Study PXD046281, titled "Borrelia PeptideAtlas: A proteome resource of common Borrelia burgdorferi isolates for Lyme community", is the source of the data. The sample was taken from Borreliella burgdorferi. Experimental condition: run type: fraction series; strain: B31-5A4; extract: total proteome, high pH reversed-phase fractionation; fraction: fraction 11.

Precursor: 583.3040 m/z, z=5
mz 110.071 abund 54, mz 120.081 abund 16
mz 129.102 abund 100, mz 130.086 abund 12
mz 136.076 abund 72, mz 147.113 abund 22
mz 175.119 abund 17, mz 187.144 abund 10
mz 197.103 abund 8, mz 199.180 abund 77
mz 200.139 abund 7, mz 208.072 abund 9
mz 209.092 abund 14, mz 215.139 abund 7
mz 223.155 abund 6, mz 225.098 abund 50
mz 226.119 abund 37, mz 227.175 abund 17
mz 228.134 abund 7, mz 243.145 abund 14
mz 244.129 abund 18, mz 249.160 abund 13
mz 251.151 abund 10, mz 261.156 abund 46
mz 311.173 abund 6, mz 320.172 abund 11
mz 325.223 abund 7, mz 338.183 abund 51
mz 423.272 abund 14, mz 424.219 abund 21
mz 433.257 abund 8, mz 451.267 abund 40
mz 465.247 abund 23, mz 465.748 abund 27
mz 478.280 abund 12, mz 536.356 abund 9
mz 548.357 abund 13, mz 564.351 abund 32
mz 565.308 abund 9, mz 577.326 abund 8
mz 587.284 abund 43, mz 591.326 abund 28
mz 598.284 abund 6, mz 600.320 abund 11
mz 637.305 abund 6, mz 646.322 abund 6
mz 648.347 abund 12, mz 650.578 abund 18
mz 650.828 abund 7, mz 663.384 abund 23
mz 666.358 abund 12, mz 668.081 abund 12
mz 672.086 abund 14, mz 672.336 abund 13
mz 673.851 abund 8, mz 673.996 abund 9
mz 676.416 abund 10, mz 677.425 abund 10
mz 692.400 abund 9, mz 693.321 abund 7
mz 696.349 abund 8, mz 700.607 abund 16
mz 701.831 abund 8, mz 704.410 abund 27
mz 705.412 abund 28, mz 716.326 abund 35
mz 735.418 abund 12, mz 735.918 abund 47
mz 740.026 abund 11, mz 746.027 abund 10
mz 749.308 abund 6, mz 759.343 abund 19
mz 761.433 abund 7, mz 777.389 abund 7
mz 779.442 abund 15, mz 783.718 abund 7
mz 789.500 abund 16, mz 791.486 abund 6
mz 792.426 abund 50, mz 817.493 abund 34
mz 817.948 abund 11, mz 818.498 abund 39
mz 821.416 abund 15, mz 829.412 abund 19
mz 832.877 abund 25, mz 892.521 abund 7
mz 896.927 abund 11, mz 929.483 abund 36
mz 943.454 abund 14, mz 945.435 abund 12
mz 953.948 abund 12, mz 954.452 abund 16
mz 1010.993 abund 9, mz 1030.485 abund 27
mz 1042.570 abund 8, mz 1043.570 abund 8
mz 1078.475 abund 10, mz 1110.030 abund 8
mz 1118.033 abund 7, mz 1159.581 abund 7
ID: LISHLINTLNKFDEDKSNLEYYNK isolated at M+1
Probability: 90%
Backbone bonds with an ion: 20 of 23
Precursor neutral mass: 2911.484 Da (M+1 peak)
What each peak is: 129.10 (y1-18), 199.18 (a2), 136.08 (imm(Y)), 110.07 (imm(H)), 338.18 (ISH internal), 261.16 (y2), 587.28 (y4), 451.27 (b4), 716.33 (y5), 564.35 (b5), 1030.49 (y8), 832.88 (y13(2+)), 147.11 (y1), 424.22 (y3), 759.34 (y12(2+)), 829.41 (y6), 244.13 (y2-17), 227.18 (b2), 120.08 (imm(F)), 954.45 (y15(2+)+i), 423.27 (a4), 243.15 (y2-18), 943.45 (y7), 130.09 (y1-17), 945.44 (y15-17(2+)), 478.28 (HLIN internal), 953.95 (y15(2+)), 896.93 (y14(2+)), 320.17 (ISH-18 internal), 674.00 (y16(3+)), 536.36 (a5), 701.83 (y11(2+)), 433.26 (b4-18), 1118.03 (y18(2+)), 693.32 (y11-17(2+)), 892.52 (b8), 598.28 (y14(3+)), 791.49 (b7), 637.31 (y10(2+))